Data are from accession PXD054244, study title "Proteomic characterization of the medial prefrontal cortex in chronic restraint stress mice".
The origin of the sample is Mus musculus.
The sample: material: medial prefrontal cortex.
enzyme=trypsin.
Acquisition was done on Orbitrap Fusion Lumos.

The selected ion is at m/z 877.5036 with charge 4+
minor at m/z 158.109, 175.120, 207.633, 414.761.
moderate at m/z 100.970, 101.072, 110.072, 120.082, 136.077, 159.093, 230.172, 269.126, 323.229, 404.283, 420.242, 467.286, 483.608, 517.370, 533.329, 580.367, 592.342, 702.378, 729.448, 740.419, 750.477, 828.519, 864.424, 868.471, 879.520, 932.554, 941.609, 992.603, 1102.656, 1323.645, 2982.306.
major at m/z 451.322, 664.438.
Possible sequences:
1. [+304.2071]-DIPVVIDADGLWLVAQQPALIHSYHK[+304.2071]	60%
Observed mass: 3505.985 Da
Annotation:
451.322 y1 +K[+304.2071]
420.242 b1 +[+304.2071]-D
533.329 b2 +I
729.448 b4 +PV
828.519 b5 +V
941.609 b6 +I
592.342 y7-H2O++
740.419 y10-H2O++
101.072 immonium Q
110.072 immonium H
136.077 immonium Y
159.093 immonium W
Probably mixed in: [+304.2071]-VLFPGNSTQYNILEGLEK[+304.2071] (3+, m/z 877.49): b2 517.370, y2 580.367, b3 664.438, y5 879.520, b6 932.554, y6 992.603